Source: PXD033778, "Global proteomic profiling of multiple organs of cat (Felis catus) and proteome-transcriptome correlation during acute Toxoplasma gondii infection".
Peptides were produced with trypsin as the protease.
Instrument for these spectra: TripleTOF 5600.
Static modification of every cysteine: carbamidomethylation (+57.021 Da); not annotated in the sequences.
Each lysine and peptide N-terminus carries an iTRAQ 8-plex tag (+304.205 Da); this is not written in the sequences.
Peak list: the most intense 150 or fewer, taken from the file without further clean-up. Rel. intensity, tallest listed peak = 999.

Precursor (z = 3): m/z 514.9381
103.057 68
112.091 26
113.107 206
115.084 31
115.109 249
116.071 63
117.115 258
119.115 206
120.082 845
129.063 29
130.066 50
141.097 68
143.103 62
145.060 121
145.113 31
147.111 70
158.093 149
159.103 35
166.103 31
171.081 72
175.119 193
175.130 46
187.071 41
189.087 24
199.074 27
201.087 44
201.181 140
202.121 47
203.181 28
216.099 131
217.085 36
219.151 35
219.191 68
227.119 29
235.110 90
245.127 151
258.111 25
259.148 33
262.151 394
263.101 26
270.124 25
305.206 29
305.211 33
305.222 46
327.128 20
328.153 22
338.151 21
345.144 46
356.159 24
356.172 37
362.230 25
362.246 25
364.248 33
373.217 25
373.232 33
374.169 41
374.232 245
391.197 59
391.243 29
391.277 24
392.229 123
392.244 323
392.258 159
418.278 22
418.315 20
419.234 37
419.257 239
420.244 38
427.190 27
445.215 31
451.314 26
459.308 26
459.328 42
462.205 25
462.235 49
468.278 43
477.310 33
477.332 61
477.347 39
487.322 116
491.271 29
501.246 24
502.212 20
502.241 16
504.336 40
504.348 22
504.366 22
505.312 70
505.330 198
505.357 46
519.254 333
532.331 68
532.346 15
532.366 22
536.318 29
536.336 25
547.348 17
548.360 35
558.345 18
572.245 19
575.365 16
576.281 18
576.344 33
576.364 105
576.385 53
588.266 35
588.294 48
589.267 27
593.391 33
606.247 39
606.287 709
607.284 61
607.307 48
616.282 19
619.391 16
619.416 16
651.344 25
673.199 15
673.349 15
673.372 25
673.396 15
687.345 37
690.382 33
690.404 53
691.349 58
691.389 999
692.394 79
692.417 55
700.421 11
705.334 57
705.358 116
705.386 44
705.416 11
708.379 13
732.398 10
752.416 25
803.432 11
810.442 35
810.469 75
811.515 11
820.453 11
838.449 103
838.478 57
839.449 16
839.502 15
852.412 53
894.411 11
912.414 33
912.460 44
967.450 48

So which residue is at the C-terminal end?
That is arginine (R).

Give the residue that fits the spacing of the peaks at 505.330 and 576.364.
The gap comes to 71.034. The residue that fits is alanine (A), residue mass 71.037.

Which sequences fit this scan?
{"SIADFVSGAESR": 0.99}

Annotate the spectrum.
113.107  reporter
115.109  reporter
117.115  reporter
119.115  reporter
145.060  internal SG
158.093  y(1)-NH3
175.119  y(1)
187.071  internal AD
201.087  internal AE
216.099  internal SGA
235.110  internal DF-CO
245.127  y(2)-NH3
258.111  internal GAE
262.151  y(2)
263.101  internal DF
305.211  whole tag
345.144  internal SGAE
364.248  a(1)
374.169  y(3)-NH3
391.197  y(3)
392.244  b(1)
462.235  y(4)
477.332  a(2)
487.322  b(2)-H2O
501.246  y(5)-H2O
505.330  b(2)
519.254  y(5)
548.360  a(3)
576.281  y(11)++
576.364  b(3)
588.266  y(6)-H2O
589.267  y(6)-H2O iso1
606.287  y(6)
673.372  b(4)-H2O
687.345  y(7)-H2O
691.389  b(4)
692.394  b(4) iso1
705.358  y(7)
810.469  a(5)
820.453  b(5)-H2O
838.449  b(5)
839.449  b(5) iso1
852.412  y(8)
967.450  y(9)

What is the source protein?
Olfactomedin-like domain-containing protein (OLFM3, A0ABI7XNT2), residues 271 to 282.

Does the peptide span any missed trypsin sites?
Count: 0.

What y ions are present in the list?
y1, y2, y3, y4, y5, y6, y7, y8, y9 and y11.